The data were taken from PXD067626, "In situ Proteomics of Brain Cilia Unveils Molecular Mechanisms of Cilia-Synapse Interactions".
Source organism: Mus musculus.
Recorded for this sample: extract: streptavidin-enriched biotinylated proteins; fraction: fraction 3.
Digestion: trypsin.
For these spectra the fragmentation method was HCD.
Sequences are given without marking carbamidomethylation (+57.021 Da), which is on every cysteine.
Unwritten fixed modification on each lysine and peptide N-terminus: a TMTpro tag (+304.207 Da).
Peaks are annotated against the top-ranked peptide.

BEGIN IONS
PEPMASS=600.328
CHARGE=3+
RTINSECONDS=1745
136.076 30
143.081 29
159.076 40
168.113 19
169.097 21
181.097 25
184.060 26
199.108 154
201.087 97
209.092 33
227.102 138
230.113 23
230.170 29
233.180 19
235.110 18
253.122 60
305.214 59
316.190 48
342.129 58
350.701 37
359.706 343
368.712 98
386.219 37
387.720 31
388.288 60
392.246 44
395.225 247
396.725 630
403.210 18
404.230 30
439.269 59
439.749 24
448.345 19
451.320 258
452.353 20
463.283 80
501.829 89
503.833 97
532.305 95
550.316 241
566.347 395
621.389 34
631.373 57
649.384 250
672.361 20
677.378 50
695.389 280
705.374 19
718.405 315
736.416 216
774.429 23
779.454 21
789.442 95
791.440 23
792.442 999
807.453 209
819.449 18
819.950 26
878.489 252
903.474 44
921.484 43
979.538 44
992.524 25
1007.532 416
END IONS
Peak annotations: internal AA = 143.08, internal AS = 159.08, internal EP-CO = 199.11, internal AE = 201.09, internal EP-H2O = 209.09, internal EP = 227.10, internal SAA = 230.11, cleaved tag = 305.21, internal PED = 342.13, y4-H2O++ = 387.72, b1 = 392.25, y4++ = 396.73, y1 = 451.32, b2 = 463.28, b3-H2O = 532.31, b3 = 550.32, y2 = 566.35, a4 = 621.39, b4-H2O = 631.37, b4 = 649.38, y3-H2O = 677.38, y3 = 695.39, b5-H2O = 718.41, b5 = 736.42, y4-H2O = 774.43, a6 = 779.45, b6-H2O = 789.44, y4 = 792.44, b6 = 807.45, b7 = 878.49, y5-H2O = 903.47, y5 = 921.48, a8 = 979.54, y6 = 992.52, b8 = 1007.53
Best hit: SASVSAAEPEDK - 99%
Mods: only the fixed ones; Formula: C64[13C]14H129N15[15N]4O28; Theoretical neutral mass: 1797.9606 Da; Explained intensity: 79%; Bond coverage: 11 of 11; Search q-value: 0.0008; Precursor neutral mass: 1797.962 Da; Residues the ladder does not order: none